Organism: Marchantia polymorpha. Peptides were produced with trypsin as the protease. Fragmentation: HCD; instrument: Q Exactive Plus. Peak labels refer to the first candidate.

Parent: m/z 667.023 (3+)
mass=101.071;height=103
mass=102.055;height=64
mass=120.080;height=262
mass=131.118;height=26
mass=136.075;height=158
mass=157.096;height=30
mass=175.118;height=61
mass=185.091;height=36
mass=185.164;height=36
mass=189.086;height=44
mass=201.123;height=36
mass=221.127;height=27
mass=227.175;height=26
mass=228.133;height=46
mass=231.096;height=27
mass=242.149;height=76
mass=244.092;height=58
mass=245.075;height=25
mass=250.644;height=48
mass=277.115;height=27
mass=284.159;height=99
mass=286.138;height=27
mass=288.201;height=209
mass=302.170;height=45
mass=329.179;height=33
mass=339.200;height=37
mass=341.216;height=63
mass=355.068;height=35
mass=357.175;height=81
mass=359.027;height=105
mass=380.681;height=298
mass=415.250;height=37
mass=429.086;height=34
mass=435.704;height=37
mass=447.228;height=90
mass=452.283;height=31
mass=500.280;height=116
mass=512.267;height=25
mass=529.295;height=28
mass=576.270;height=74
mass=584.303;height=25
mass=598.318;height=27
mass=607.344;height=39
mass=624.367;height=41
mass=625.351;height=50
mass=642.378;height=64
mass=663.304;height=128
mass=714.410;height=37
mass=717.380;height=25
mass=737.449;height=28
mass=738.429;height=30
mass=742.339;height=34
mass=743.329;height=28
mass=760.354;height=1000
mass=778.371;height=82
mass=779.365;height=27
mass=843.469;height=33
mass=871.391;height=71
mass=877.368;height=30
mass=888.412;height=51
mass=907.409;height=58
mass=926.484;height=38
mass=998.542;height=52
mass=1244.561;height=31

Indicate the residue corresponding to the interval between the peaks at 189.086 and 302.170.
Observed difference: 113.084. Matching residue: leucine or isoleucine (L/I). Residue mass: 113.084.

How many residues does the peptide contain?
Length: 19 residues.

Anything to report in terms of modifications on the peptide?
No, there is none to report.

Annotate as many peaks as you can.
175.118 y1
447.228 y4
576.270 y5
663.304 y6
760.354 y7
380.681 y7++
888.412 y8
189.086 b2
302.170 b3
415.250 b4
529.295 b5
642.378 b6
998.542 b10
742.339 y7-H2O
743.329 y7-NH3
871.391 y8-NH3
435.704 y8-H2O++
284.159 b3-H2O
512.267 b5-NH3
624.367 b6-H2O
625.351 b6-NH3
737.449 b7-H2O
738.429 b7-NH3
157.096 internal PS-CO
185.091 internal PS
227.175 internal LL
228.133 internal LN
242.149 internal LQ
244.092 internal AGD
286.138 internal GDL
339.200 internal LQP
341.216 internal LLN
357.175 internal DLQ
101.071 imm(Q)
102.055 imm(E)

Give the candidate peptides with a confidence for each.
{"STLLNLLAGDLQPSEGQSR": "very high"}
Looks chimeric with: YPLQLVETFEDYPDIR (3+, m/z 666.67): y2 288.201, y4 500.280, b6 714.410, y6 778.371, y7 907.409